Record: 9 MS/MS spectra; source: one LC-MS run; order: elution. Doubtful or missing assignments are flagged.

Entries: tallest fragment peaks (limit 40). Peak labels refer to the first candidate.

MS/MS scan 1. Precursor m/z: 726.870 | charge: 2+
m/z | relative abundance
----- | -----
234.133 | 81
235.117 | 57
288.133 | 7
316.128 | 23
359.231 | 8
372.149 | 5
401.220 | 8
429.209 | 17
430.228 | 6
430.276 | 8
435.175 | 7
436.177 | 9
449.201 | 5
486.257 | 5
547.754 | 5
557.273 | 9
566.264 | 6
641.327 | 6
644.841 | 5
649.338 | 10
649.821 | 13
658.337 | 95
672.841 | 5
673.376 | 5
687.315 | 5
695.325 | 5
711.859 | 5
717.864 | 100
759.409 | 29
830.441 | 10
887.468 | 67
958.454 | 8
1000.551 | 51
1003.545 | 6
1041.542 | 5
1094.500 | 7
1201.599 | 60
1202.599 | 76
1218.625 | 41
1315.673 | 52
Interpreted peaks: 430.276 y4, 759.409 y7, 830.441 y8, 887.468 y9, 1000.551 y10, 1218.625 y11, 1315.673 y12, 658.337 y12(2+), 235.117 b2, 1094.500 b10, 547.754 b10(2+), 1201.599 y11-NH3, 649.338 y12-H2O(2+), 649.821 y12-NH3(2+), 435.175 b3-H2O, 717.864 p-H2O(2+), 288.133 int PW(diox)-CO, 316.128 int PW(diox), 429.209 int PW(diox)L, 557.273 int PW(diox)LGA, 1202.599 y11-NH3 M+1
Peptide call: HPW(diox)LGASNQALAR - fairly high
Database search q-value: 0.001

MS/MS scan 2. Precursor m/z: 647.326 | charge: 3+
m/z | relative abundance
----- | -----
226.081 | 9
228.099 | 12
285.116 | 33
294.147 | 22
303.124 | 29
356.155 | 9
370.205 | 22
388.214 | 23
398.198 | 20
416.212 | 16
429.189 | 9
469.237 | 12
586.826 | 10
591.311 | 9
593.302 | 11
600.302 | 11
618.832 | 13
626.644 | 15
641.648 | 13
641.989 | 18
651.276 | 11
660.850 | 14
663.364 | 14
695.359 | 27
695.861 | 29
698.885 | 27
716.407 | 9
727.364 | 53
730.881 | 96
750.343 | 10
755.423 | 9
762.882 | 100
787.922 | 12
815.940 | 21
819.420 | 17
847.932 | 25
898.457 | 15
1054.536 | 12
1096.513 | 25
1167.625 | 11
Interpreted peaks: 294.147 y2, 727.364 y12(2+), 762.882 y13(2+), 819.420 y14(2+), 847.932 y15(2+), 898.457 y16(2+), 416.212 b5, 695.359 y12-CH4SO(2+), 730.881 y13-CH4SO(2+), 228.099 b3-H2O, 285.116 b4-H2O, 398.198 b5-H2O, 469.237 b6-H2O, 388.214 a5, 641.648 p-NH3(3+), 600.302 int PELIM(ox), 695.861 y12-CH4SO(2+) M+1
Peptide call: SGTGIAAM(diox)SVMRPELIM(ox)K - very low or SGTGIAAMSVM(diox)RPELIM(ox)K - very low

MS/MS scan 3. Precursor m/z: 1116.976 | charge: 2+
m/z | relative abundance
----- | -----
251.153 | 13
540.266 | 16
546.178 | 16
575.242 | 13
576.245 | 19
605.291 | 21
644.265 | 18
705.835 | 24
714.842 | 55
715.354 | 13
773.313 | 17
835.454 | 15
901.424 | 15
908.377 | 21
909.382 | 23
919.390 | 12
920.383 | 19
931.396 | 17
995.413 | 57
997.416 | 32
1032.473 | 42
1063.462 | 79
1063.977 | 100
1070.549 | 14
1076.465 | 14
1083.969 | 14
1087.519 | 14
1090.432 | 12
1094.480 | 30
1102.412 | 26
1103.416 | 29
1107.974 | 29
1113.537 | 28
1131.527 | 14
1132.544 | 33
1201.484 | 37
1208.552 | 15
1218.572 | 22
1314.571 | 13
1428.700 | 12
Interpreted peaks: 605.291 y5, 1102.412 y9, 1201.484 y10, 1314.571 y11, 575.242 b5, 919.390 b8, 1032.473 b9, 1131.527 b10, 1218.572 b11, 644.265 b6-H2O, 773.313 b7-H2O, 1113.537 b10-H2O, 1107.974 p-H2O(2+), 1103.416 y9 M+1
Peptide call: MTVNESEQLVSC(cam)SM(diox)DDTVR - low

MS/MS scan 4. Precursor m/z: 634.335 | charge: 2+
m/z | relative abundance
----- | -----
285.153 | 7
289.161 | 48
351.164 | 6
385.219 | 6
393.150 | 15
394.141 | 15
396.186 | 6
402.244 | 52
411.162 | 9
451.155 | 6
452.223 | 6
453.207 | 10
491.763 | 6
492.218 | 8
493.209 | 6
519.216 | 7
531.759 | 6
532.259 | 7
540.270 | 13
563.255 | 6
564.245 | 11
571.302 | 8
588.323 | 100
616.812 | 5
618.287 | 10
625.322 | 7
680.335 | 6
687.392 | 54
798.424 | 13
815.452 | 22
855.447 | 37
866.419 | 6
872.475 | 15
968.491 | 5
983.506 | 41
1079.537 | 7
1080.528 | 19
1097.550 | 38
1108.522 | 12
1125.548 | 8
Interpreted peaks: 289.161 y3, 402.244 y4, 588.323 y5, 687.392 y6, 815.452 y7, 872.475 y8, 983.506 y9, 1097.550 y10, 285.153 b3, 396.186 b4, 453.207 b5, 680.335 b7, 866.419 b8, 385.219 y4-NH3, 571.302 y5-NH3, 798.424 y7-NH3, 855.447 y8-NH3, 1080.528 y10-NH3, 563.255 b6-H2O, 564.245 b6-NH3, 625.322 p-H2O(2+), 411.162 int NQ(-nh3)GQ
Peptide call: GINQ(-nh3)GQVWIGGR - low or GINQGQ(-nh3)VWIGGR - very low or GIN(-nh3)QGQVWIGGR - very low

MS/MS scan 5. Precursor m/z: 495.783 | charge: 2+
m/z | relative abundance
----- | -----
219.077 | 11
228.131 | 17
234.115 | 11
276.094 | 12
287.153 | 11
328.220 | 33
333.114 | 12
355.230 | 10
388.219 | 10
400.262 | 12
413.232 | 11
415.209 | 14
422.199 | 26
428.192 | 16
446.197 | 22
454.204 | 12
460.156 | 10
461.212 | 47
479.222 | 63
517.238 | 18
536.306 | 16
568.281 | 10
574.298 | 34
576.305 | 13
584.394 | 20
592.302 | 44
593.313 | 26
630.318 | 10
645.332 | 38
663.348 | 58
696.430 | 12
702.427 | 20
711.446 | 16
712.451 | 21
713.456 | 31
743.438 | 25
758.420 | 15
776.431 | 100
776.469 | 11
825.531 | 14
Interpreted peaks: 422.199 y3, 479.222 y4, 592.302 y5, 663.348 y6, 776.431 y7, 328.220 b3, 461.212 y4-H2O, 228.131 int IGG, 355.230 int LAIG, 446.197 int IGGW(diox)
Peptide call: TLLAIGGW(diox)K - fairly high
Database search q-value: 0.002

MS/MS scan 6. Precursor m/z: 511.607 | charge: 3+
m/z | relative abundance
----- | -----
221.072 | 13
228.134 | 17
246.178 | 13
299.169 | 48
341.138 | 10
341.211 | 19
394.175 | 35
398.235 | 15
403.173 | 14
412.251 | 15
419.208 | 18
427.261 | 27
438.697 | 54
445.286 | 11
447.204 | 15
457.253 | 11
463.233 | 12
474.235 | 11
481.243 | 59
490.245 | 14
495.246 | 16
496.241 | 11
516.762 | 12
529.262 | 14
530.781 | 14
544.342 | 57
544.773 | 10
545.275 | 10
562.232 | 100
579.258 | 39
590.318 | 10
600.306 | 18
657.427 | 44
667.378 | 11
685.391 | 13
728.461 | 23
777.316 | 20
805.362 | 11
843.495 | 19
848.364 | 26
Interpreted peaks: 246.178 y2, 544.342 y5, 657.427 y6, 728.461 y7, 843.495 y8, 562.232 b5, 805.362 b7, 403.173 b7(2+), 438.697 b8(2+), 495.246 b9(2+), 544.773 b10(2+), 427.261 y4-H2O, 447.204 b4-H2O, 394.175 b7-H2O(2+), 228.134 int VQ, 299.169 int VQA, 398.235 int VQAV, 412.251 int AIVQ, 545.275 b10(2+) M+1
Peptide call: M(ox)FGID(-h2o)KDAIVQAVK - medium

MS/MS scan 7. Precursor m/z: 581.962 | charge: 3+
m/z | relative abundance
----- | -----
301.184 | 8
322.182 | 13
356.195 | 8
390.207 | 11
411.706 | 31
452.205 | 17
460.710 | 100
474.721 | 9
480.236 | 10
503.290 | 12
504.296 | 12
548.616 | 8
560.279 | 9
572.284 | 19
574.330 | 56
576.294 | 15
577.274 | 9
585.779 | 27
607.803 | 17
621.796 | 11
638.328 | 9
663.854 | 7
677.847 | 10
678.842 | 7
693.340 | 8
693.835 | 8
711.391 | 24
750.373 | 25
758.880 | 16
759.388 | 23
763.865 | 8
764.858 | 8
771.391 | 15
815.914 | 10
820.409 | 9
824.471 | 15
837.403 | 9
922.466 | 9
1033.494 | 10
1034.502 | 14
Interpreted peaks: 390.207 y4, 503.290 y5, 574.330 y6, 711.391 y7, 356.195 y7(2+), 824.471 y8, 758.880 y14(2+), 1033.494 b9, 585.779 b10(2+), 677.847 b12(2+), 693.340 y13-NH3(2+), 750.373 y14-NH3(2+), 577.274 b10-NH3(2+), 576.294 p-NH3(3+), 693.835 y13-NH3(2+) M+1, 759.388 y14(2+) M+1
Peptide call: NLNQALLDLHALGSAR plus a calcium ion in place of two protons (+37.947 Da), site not determined - low

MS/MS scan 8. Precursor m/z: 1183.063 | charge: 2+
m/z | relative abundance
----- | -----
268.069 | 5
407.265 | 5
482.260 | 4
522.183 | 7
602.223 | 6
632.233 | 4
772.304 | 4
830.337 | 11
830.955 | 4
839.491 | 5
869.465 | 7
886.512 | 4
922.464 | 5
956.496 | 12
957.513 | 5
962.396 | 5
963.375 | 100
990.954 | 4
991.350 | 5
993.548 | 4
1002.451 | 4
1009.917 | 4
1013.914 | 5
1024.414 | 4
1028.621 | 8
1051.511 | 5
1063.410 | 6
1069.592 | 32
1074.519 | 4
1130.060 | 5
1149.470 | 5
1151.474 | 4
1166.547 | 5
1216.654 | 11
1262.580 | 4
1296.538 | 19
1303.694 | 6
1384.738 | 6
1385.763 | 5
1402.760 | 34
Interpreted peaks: 522.183 y4, 963.375 y8, 1149.470 y10, 1296.538 y11, 956.496 b9, 1069.592 b10, 1216.654 b11, 1303.694 b12, 1402.760 b13, 922.464 b17(2+), 632.233 y5-H2O, 1384.738 b13-H2O, 602.223 int PTDQC(cam)
Peptide call: SLGLKDDNIIFSVPTDQC(cam)IDN(deam) - fairly high
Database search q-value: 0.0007

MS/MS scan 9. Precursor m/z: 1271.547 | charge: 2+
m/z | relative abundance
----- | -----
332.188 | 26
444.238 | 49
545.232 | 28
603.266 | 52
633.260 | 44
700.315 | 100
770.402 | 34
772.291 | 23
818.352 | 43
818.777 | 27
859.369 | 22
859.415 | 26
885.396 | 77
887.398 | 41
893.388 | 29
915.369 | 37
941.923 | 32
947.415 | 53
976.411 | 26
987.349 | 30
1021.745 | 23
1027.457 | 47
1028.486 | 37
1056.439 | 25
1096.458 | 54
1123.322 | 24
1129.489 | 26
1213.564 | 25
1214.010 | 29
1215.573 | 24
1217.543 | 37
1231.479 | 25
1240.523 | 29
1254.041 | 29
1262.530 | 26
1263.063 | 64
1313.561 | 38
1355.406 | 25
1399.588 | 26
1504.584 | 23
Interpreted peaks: 603.266 y6, 700.315 y7, 885.396 y9, 1027.457 y11, 1213.564 y12, 545.232 b5, 947.415 y17-NH3(2+), 1262.530 p-H2O(2+)
Peptide call: WVDGSSW(ox)NFAYWAAGQPC(cam)PGGGR - very low or WVDGSSWNFAYW(ox)AAGQPC(cam)PGGGR - very low

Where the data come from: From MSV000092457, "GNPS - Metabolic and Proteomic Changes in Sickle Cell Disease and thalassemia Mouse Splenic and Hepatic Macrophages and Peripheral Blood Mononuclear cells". Sample origin: Mus musculus. The study asks how macrophage metabolism and proteome are reprogrammed in two mouse models of beta-globin disorders: Berkeley sickle cell mice (Berk-ss) and beta-thalassemia mice (Hbbth3/+). Both are compared with background C57BL6/J mice. Spleen macrophages, liver macrophages and peripheral blood mononuclear cells were profiled by metabolomics and proteomics. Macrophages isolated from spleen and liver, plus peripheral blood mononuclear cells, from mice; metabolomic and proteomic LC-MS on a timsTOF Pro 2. Recorded for this sample: material: spleen macrophages; health: beta-thalassemia; genotype: Hbbth3/+ (heterozygous beta1/beta2 globin deletion). The digestion used trypsin. What were the spectra measured on? timsTOF Pro 2.